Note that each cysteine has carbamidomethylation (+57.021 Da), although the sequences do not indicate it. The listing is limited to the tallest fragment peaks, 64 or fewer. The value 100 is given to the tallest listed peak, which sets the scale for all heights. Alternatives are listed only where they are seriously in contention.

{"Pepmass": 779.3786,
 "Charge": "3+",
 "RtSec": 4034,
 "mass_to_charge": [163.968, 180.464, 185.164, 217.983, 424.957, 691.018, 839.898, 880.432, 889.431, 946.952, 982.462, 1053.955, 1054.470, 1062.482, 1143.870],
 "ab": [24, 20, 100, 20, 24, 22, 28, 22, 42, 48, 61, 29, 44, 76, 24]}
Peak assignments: y_14^2+ 839.898; y_15^2+ 889.431; y_16^2+ 946.952; y_17^2+ 982.462; y_18^2+ 1062.482; y_15-H2O^2+ 880.432; y_18-NH3^2+ 1053.955; a_2 185.164
Ranked matches:
- VICADVNEDQMKETAESIRK (confidence 90%)
Formula: C95H162N28O36S2; Calculated monoisotopic mass: 2335.1148 Da; Precursor mass error: -0.4 ppm; Intensity explained: 70%; Bonds covered: 5 of 19; Source protein: Short chain dehydrogenase (BATR1942_17935, A0ABM5M2U9); Residues: 33-52; Protein's organism: Bacillus atrophaeus

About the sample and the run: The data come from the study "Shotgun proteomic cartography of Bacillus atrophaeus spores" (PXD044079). Source organism: Bacillus atrophaeus ATCC 9372. Recorded for this sample: strain: ATCC 9372; material: spores; extract: SDS-PAGE single band, trypsin digest. Protease for the digest: trypsin. Acquisition was done on Q Exactive HF.